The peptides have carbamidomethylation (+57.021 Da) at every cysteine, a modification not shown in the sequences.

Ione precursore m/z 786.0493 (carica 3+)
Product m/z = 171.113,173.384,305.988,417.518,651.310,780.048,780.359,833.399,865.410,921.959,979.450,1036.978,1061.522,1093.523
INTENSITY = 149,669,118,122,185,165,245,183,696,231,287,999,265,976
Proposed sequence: AVIDDLGLEEPSKDPTQM[Oxidation]RPE
Estimated probability: 75%
Other contenders: something else 25%
Neutral mass: 2355.126 Da
Labelled peaks: 171.113 is b(2) | 651.310 is y(11)(2+) | 780.048 is parent-H2O(3+) | 780.359 is y(13)(2+) | 865.410 is y(15)(2+) | 921.959 is y(16)(2+) | 979.450 is y(17)(2+) | 1036.978 is y(18)(2+) | 1061.522 is y(19)-CH4SO(2+) | 1093.523 is y(19)(2+)

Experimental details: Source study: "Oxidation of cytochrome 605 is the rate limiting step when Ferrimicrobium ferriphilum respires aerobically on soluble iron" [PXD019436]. The sample comes from Ferrimicrobium acidiphilum DSM 19497. Sample details: strain: DSM 19497; material: cells. Digestion of the proteins employed trypsin. MS2 spectra: HCD, acquired on Orbitrap Fusion.